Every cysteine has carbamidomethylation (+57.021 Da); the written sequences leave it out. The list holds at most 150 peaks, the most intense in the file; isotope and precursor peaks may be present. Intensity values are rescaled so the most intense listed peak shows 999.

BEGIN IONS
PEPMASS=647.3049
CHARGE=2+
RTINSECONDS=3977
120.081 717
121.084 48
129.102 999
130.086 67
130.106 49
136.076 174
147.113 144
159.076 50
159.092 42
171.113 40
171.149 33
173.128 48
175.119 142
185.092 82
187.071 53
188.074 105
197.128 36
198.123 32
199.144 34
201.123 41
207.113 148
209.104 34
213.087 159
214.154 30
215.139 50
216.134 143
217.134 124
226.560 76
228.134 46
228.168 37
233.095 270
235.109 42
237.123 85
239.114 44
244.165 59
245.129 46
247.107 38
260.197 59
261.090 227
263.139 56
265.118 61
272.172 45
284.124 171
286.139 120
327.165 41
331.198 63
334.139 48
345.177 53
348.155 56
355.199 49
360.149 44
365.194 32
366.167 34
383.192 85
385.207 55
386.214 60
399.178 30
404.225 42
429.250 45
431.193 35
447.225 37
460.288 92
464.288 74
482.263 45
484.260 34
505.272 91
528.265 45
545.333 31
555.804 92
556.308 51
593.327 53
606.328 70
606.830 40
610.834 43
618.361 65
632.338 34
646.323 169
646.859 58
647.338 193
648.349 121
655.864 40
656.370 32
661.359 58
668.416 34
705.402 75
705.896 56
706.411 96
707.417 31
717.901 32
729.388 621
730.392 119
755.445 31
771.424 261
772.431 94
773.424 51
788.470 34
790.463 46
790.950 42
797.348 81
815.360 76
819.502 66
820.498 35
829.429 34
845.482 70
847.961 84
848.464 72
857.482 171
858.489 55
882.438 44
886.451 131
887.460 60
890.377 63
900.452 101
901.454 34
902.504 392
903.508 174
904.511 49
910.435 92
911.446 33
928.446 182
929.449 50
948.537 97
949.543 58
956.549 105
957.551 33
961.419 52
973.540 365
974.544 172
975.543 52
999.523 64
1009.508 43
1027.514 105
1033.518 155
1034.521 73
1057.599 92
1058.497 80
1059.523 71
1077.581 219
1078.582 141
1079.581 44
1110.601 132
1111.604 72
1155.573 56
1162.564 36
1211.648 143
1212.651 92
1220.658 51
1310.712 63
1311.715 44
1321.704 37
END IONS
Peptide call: MEFDPETLSPK (confidence 85%)
Bonds covered: 8 of 10
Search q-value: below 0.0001
Protein: Endonuclease MutS2 (mutS2, H9UAQ2)
Position in protein: 485-495
Taxon: Fervidobacterium pennivorans
Termini: one end was not made by the enzyme
Labelled peaks: 129.102 y1-H2O+ | 120.081 immonium F | 233.095 a2+ | 771.424 y7+ | 261.090 b2+ | 1033.518 y9+ | 147.113 y1+ | 886.451 y8+ | 772.431 y7+ isotope | 1034.521 y9+ isotope | 130.086 y1-NH3+ | 331.198 y3+ | 887.460 y8+ isotope | 386.214 y7++ | 244.165 y2+ | 130.106 y1-H2O+ isotope | 121.084 immonium F isotope | 1162.564 y10+ | 545.333 y5+

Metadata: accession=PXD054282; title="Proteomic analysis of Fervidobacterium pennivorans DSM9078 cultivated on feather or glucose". Sample origin: Fervidobacterium pennivorans DSM 9078. The sample: strain: DSM 9078; genome: CP003260. Protease used: trypsin. Source instrument: Orbitrap Exploris 480.